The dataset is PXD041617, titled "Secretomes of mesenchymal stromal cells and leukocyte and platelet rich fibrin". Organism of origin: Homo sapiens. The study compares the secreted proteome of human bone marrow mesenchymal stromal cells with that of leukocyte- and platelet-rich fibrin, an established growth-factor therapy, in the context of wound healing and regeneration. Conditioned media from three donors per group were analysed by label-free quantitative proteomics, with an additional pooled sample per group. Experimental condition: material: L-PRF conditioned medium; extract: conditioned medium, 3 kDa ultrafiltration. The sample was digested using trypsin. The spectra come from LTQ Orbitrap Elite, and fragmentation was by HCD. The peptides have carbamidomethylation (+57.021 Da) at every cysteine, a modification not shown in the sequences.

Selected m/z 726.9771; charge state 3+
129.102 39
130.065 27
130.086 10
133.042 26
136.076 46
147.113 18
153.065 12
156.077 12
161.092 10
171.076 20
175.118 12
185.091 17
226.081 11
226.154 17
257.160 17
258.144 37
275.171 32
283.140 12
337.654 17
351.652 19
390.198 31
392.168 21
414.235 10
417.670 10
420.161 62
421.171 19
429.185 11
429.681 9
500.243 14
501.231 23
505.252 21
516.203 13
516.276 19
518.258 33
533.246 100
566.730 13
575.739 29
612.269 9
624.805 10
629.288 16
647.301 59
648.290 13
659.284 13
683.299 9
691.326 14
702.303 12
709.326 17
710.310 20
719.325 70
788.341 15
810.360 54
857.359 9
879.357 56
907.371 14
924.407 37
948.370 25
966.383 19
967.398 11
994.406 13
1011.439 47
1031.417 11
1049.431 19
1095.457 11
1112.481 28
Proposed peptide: QD[-18.0106]GHLWCSTTSNYEQDQK
Assignment confidence: strong
Explained intensity: 74% | Protein's organism: Homo sapiens
Peak assignments: y1 +K (147.113); y2 +Q (275.171); y3 +D (390.198); y4 +Q (518.258); y5 +E (647.301); y6 +Y (810.360); y7 +N (924.407); y8 +S (1011.439); y9 +T (1112.481); b2 +QD[-18.0106] (226.081); b4 +GH (420.161); b5 +L (533.246); b6 +W (719.325); b7 +C (879.357); b8 +S (966.383); y1-H2O (129.102); y1-NH3 (130.086); y2-H2O (257.160); y2-NH3 (258.144); y4-H2O (500.243); y4-NH3 (501.231); y5-H2O (629.288); y7-NH3 (907.371); y8-NH3 (994.406); y9-NH3 (1095.457); b6-NH3 (702.303); b6-NH3²⁺ (351.652); b8-H2O (948.370); b9-H2O (1049.431); b10-H2O²⁺ (575.739); a4 (392.168); a5 (505.252); a6 (691.326); int. YEQ (421.171); imm C(cam) (133.042); imm Y (136.076)